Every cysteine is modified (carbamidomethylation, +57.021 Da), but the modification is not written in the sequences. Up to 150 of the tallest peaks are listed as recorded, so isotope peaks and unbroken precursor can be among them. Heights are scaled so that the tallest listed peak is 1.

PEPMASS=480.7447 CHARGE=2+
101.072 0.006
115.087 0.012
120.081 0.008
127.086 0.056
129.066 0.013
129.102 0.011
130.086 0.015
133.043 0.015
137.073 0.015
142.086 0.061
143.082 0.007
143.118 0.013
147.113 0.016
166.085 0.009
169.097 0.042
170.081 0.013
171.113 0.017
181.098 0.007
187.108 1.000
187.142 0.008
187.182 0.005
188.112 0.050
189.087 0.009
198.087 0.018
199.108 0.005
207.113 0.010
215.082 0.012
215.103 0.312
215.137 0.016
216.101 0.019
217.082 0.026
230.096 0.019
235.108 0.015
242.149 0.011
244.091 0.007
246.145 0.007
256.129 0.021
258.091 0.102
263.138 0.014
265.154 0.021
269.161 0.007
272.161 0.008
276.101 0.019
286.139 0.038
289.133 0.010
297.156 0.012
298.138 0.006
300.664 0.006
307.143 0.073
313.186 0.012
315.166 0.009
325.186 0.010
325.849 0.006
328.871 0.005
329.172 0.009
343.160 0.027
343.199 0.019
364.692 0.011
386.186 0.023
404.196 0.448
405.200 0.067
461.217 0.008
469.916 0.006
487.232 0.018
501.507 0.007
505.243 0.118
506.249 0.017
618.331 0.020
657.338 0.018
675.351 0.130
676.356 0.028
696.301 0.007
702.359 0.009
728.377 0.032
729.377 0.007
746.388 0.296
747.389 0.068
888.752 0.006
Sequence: DVAGLTPCK
ID confidence: 0.99
Chemical formula: C40H69N11O14S; Calculated monoisotopic mass: 959.4746 Da; Precursor error: +0.2 ppm; Bonds covered: 7 of 8; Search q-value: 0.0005; Observed mass: 959.475 Da; Order not fixed by the main ion series: D1-V2
Peak identities: 101.072 internal AG-CO | 129.066 internal AG | 129.102 y1-H2O | 130.086 y1-NH3 | 133.043 C(cam) immonium | 143.118 internal VA-CO | 147.113 y1 | 171.113 internal VA | 181.098 internal TP-H2O | 187.108 a2 | 187.142 internal LT-CO | 188.112 a2 isotope | 199.108 internal TP | 215.103 b2 | 215.137 internal LT | 230.096 internal PC-CO | 242.149 internal AGL | 258.091 internal PC | 272.161 internal GLT | 286.139 b3 | 289.133 y2-H2O | 300.664 y5-H2O^2 | 307.143 y2 | 315.166 a4 | 329.172 y6-H2O^2 | 343.160 b4 | 343.199 internal AGLT | 364.692 y7-H2O^2 | 386.186 y3-H2O | 404.196 y3 | 405.200 y3 isotope | 487.232 y4-H2O | 505.243 y4 | 506.249 y4 isotope | 618.331 y5 | 657.338 y6-H2O | 675.351 y6 | 676.356 y6 isotope | 728.377 y7-H2O | 729.377 y7-H2O isotope | 746.388 y7 | 747.389 y7 isotope

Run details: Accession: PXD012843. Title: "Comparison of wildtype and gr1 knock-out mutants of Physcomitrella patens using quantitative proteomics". The biological material was derived from Physcomitrium patens. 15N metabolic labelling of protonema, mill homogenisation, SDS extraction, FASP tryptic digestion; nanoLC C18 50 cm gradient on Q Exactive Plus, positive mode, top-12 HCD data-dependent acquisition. The sample: material: protonema; treatment: high light; time: 1 h; mixed genotypes: wild type background (plastid roGFP2 sensor line) and gr1 knockout. Enzyme used for proteolysis: trypsin. How were the ions fragmented? By HCD.